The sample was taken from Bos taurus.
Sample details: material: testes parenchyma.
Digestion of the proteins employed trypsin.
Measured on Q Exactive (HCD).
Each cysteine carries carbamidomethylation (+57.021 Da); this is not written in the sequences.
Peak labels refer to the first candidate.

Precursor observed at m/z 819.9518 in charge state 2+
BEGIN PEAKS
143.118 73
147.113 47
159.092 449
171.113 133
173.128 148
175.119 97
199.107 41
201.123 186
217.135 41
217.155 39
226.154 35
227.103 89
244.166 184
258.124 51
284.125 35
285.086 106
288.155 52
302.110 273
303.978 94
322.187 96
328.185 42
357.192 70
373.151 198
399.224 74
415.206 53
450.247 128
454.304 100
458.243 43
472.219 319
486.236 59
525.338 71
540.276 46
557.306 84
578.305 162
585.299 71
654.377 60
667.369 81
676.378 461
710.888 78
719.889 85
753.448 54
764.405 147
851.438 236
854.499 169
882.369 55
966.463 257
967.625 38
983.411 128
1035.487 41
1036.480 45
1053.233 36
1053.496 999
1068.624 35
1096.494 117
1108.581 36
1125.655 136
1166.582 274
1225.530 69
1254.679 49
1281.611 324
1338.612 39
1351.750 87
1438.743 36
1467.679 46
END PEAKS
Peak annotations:
147.113  y1 +K
244.166  y2 +P
454.304  y4 +PL
525.338  y5 +A
654.377  y6 +E
753.448  y7 +V
854.499  y8 +T
1068.624  y10 +TL
1125.655  y11 +G
1254.679  y12 +E
1351.750  y13 +P
676.378  y13 2+
719.889  y14 2+ +S
201.123  b2 +SL
288.155  b3 +S
226.154  y2-H2O
667.369  y13-H2O 2+
710.888  y14-H2O 2+
173.128  a2
284.125  int. PEG
Top hit: SLSPEGTLTVEAPLPK, confident
Monoisotopic mass: 1637.8876 Da
Share of listed intensity explained: 27%
Bond coverage: 12 of 15
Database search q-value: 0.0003
From protein: Heat shock protein beta-1 (HSPB1, Q3T149)
Protein positions: 152-167
Taxon: Bos taurus
Peptide ends: one end was not made by the enzyme
Residues the ladder does not order: S1-L2, T7-L8, P13-L14